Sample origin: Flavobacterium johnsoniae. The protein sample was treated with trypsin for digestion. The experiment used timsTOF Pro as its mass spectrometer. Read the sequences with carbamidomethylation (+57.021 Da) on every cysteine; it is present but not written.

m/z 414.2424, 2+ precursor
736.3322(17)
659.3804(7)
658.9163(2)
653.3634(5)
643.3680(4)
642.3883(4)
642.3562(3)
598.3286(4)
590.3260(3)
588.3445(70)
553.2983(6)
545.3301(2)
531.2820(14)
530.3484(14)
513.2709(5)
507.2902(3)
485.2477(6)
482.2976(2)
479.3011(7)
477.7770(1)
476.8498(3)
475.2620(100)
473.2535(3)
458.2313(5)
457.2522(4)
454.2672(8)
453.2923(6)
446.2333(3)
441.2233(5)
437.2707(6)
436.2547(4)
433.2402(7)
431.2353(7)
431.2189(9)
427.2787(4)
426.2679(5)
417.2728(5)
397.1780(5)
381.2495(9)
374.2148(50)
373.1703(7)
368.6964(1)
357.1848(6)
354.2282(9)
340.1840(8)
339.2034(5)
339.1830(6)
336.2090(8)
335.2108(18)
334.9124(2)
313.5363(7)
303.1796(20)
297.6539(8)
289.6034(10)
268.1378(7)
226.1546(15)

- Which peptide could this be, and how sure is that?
  (pyro)-QKLTAAGR
Confidence: almost certain, 99%
Could also be: none in contention

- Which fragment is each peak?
  475.2620 (y5); 588.3445 (y6); 374.2148 (y4); 303.1796 (y3); 335.2108 (b3-H2O); 454.2672 (b4); 357.1848 (y4-NH3); 458.2313 (y5-NH3); 653.3634 (b7); 457.2522 (y5-H2O); 436.2547 (b4-H2O); 507.2902 (b5-H2O)